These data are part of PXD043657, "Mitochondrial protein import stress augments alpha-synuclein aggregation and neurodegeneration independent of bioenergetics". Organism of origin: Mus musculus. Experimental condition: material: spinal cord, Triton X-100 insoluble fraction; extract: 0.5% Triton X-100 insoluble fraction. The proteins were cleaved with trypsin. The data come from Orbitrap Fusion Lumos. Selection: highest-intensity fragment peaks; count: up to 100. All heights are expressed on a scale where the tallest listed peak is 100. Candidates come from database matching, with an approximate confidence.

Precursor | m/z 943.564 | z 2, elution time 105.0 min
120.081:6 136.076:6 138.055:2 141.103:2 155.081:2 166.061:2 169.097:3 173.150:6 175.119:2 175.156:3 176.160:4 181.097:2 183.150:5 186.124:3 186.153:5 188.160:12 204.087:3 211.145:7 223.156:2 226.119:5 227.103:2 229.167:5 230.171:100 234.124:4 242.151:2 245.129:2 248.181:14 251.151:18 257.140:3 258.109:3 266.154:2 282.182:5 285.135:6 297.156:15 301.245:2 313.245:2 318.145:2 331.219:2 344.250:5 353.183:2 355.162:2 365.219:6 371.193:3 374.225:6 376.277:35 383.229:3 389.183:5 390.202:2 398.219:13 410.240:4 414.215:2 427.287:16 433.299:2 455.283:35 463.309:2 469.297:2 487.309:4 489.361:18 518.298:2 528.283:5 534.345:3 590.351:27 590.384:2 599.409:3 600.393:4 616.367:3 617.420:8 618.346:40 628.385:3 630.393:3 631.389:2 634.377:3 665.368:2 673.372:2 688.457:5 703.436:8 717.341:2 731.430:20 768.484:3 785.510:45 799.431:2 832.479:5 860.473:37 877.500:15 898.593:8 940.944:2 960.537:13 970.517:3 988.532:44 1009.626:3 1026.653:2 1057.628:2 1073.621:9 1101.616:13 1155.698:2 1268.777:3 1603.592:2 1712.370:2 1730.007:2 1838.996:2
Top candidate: (+229.16)-PQYLEQLPAQLK(+229.16) 0.99
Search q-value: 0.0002; Organism: Mus musculus; Measured neutral mass: 1885.113 Da
Marked peaks:
230.171 cleaved tag
785.510 y5
988.532 b6
618.346 b3
860.473 b5
455.283 b2
376.277 y1
590.351 a3
731.430 b4
489.361 y2
427.287 a2
297.156 internal PAQ
1101.616 b7
960.537 a6
1073.621 a7
617.420 y3
898.593 y6
703.436 a4
211.145 internal LP
136.076 imm Y
832.479 a5
282.182 internal LPA
688.457 y4
183.150 internal LP-CO
600.393 y3-NH3
410.240 internal QLPA
599.409 y3-H2O
1009.626 y7-NH3
371.193 internal LEQ
768.484 y5-NH3
169.097 internal PA
970.517 b6-H2O
1268.777 y9
258.109 internal EQ
242.151 internal QL
1155.698 y8
141.103 internal PA-CO
353.183 internal LEQ-H2O
1026.653 y7